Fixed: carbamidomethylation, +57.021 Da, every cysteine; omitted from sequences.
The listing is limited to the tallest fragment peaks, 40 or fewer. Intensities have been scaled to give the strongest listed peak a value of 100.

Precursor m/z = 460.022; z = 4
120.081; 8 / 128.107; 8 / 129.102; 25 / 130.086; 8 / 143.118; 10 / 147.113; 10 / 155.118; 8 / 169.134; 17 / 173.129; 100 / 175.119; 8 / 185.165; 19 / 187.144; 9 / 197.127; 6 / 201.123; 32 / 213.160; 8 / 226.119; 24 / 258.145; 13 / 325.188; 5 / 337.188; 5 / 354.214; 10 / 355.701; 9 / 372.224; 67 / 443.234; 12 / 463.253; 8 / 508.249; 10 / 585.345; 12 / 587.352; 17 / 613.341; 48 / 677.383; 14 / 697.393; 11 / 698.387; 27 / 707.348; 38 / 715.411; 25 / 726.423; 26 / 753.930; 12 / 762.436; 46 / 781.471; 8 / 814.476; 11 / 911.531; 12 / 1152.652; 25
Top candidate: LSLGLSRAQPVQSKPQK (firm, 99%)
Mods: none; Share of listed intensity explained: 65%; Backbone bonds with an ion: 9 of 16; Protein: PDZ and LIM domain protein 7 (PDLIM7, Q9NR12); Species: Homo sapiens; Neutral mass: 1836.059 Da
Matched peaks: y1-H2O at 129.102, y1-NH3 at 130.086, y1 at 147.113, PV-CO internal at 169.134, a2 at 173.129, PV internal at 197.127, b2 at 201.123, QP internal at 226.119, y2-NH3 at 258.145, QPV internal at 325.188, y3-H2O at 354.214, y3 at 372.224, SRAQ internal at 443.234, y5 at 587.352, y12^2 at 677.383, y6-H2O at 697.393, y6-NH3 at 698.387, y6 at 715.411, y14-NH3^2 at 753.930, y14^2 at 762.436, y7 at 814.476, y8 at 911.531

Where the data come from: The sample comes from Homo sapiens. The digest was prepared with trypsin. The peptide ions were fragmented by HCD.